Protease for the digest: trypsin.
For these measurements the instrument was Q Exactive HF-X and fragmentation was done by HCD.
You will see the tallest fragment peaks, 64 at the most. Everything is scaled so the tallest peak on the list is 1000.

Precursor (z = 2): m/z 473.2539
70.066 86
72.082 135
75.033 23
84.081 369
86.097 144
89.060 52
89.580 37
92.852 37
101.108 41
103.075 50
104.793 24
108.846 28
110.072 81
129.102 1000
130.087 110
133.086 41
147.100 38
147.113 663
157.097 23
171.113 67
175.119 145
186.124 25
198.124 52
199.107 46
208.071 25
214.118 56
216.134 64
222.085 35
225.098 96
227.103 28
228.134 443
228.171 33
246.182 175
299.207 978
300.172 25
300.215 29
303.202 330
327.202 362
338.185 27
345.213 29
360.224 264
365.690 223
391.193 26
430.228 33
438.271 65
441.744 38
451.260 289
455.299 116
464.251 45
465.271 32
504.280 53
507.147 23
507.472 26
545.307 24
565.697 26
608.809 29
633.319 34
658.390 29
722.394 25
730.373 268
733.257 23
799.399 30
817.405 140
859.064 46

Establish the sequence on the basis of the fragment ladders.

The 2+ precursor ion, m/z 473.2539, has neutral mass 944.493 Da.

y series, C-terminal end first, starting from the mass of water plus a proton (19.018):
y1 175.119: +156.101 = R
y3 391.193: +216.074 = perhaps C + L/I, or D + T, or E + S (order unknown)
y4 504.280: +113.087 = L/I
y5 633.319: +129.039 = E
y6 730.373: +97.054 = P
y7 817.405: +87.032 = S
Remainder from the last y ion to MH+: 128.10 = K

Reading, N- to C-terminus: KSPEL[gap 216.074]R (unresolved stretches are given as masses). L stands for leucine or isoleucine, which have the same mass.

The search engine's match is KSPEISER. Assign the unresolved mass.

216.074: SE, 216.075 by calculation
Whole peptide: calculated 944.493 Da, measured 944.493.

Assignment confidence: 99%
Fragment ions: 84.081 [imm(K-NH3)]; 730.373 [y6]; 365.690 [y6++]; 175.119 [y1]; 86.097 [imm(L/I)]; 817.405 [y7]; 70.066 [imm(P)]; 216.134 [b2]; 504.280 [y4]; 198.124 [b2-H2O]; 199.107 [b2-NH3]; 464.251 [prec-H2O++]; 101.108 [a1]; 633.319 [y5]; 799.399 [y7-H2O]; 391.193 [y3]